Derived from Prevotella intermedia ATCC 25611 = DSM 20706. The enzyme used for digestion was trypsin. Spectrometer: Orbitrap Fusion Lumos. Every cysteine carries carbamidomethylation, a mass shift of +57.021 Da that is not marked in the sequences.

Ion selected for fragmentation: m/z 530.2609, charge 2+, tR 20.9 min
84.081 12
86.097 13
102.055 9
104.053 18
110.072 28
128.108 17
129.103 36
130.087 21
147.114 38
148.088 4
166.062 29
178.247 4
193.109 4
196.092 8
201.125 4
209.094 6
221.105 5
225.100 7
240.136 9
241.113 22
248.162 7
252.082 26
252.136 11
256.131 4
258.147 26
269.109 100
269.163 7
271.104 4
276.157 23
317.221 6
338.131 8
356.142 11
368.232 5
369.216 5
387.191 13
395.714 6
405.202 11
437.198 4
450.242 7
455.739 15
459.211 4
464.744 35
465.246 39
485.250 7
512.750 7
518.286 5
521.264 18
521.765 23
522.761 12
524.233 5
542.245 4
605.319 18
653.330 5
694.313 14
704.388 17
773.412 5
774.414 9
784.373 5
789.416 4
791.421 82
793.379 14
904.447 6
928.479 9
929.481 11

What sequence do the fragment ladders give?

A precursor at m/z 530.2609 with charge 2+ means a neutral mass of 1058.507 Da.

Take water plus a proton (19.018) as the start and read the y series from the C-terminus:
y1 147.114: +128.096 = K
y2 276.157: +129.043 = E
y3 405.202: +129.045 = E
y4 518.286: +113.084 = L/I
y5 605.319: +87.033 = S
y6 704.388: +99.069 = V
y7 791.421: +87.033 = S
y8 928.479: +137.058 = H
Gap from the last y ion to MH+: 131.04 = M

Stepping through the b ions from the N-terminus, beginning from a proton (1.007):
b2 269.109: +268.102 = a gap (could be H + M, in either order)
b3 356.142: +87.033 = S
b5 542.245: +186.103 = a gap (could be S + V, in either order)
b7 784.373: +242.128 = a gap (could be E + L/I, or K + N, in either order)
Subtract the last b ion from the whole peptide (MH+, less water): 257.13 = a gap (could be A + W, or E + K, or R + T, in either order)

The match is the peptide MHSVSIEEK. Its calculated mass is 1058.507 Da. Telling L from I takes more than these masses.

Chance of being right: 99%
Peak annotations: y1+ 147.114; y2+ 276.157; y3+ 405.202; y4+ 518.286; y5+ 605.319; y6+ 704.388; y7+ 791.421; y8+ 928.479; y8++ 464.744; b2+ 269.109; b3+ 356.142; b5+ 542.245; b7+ 784.373; y1-H2O+ 129.103; y1-NH3+ 130.087; y2-H2O+ 258.147; y3-H2O+ 387.191; y7-H2O+ 773.412; y8-H2O++ 455.739; b3-H2O+ 338.131; b4-H2O+ 437.198; b5-H2O+ 524.233; a2+ 241.113; precursor-H2O++ 521.264; internal SI 201.125; internal HS 225.100; internal SIEE 459.211; K-NH3 immonium 84.081; L/I immonium 86.097; E immonium 102.055; M immonium 104.053; H immonium 110.072; y8++ isotope 465.246; precursor-H2O++ isotope 521.765